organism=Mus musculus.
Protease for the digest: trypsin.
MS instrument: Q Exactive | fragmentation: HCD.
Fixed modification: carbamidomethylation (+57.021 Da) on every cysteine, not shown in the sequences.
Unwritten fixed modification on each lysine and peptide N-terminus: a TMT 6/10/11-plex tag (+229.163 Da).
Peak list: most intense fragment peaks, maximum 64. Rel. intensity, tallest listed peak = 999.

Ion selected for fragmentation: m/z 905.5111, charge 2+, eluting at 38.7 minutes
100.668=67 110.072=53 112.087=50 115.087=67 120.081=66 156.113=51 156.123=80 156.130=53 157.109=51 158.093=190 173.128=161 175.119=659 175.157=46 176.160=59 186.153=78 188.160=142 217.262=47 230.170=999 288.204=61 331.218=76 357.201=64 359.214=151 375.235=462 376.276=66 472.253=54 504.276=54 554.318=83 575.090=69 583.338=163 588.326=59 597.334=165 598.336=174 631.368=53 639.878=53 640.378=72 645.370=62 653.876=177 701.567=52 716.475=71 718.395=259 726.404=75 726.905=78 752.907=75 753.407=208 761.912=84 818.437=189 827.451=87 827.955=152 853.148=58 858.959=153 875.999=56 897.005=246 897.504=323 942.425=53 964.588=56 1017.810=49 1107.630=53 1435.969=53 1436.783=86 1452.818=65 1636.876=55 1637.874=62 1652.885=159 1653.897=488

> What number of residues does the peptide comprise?
Residue count: 11.

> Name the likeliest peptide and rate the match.
EKFENSIESLR, 99%

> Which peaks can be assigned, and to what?
112.087 is immonium R-NH3, 120.081 is immonium F, 157.109 is y1-H2O, 158.093 is y1-NH3, 175.119 is y1, 230.170 is intact tag, 288.204 is y2, 331.218 is a1, 359.214 is b1, 375.235 is y3, 504.276 is y4, 588.326 is b6-H2O²⁺, 597.334 is b6²⁺, 653.876 is b7²⁺, 716.475 is b2, 718.395 is b8²⁺, 726.404 is y10²⁺, 726.905 is y10²⁺+i, 752.907 is b9-H2O²⁺, 753.407 is b9-NH3²⁺, 761.912 is b9²⁺, 818.437 is y7, 897.005 is prec-NH3²⁺, 897.504 is prec-NH3²⁺+i

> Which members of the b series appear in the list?
b1, b2, b6, b7, b8 and b9.

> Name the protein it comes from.
Serine beta-lactamase-like protein LACTB, mitochondrial (Lactb, Q9EP89), residues 300 to 310.